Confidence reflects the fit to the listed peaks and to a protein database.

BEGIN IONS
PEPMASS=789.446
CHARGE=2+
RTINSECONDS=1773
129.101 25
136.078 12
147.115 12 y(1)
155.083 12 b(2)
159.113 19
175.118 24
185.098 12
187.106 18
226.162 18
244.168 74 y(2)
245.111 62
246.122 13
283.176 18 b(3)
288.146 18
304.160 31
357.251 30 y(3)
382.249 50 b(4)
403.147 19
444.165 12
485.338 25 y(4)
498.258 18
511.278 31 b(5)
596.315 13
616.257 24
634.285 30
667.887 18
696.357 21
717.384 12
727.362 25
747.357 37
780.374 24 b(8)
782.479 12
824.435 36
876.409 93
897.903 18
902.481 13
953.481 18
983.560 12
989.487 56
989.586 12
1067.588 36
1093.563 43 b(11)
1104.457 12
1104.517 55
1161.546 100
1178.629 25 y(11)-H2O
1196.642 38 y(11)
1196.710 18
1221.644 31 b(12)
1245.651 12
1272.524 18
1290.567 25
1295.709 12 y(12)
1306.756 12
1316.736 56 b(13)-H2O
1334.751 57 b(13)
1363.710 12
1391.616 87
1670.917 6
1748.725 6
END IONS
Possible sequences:
1. GPKVEGPDVDVKIPK | very strong, 99%
Formula: C71H120N18O22
Theoretical neutral mass: 1576.8825 Da
Intensity explained: 32%
Bonds covered: 9 of 14
Neutral mass: 1576.877 Da

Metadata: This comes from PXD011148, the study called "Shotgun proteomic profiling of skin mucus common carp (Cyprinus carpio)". The material is from Cyprinus carpio. Conditions of this sample: material: skin mucus; treatment: Ichthyophthirius multifiliis exposure by cohabitation; time: 9 days post-exposure; group: exposed 9 days. Protease used: trypsin. What were the spectra measured on? TripleTOF 5600.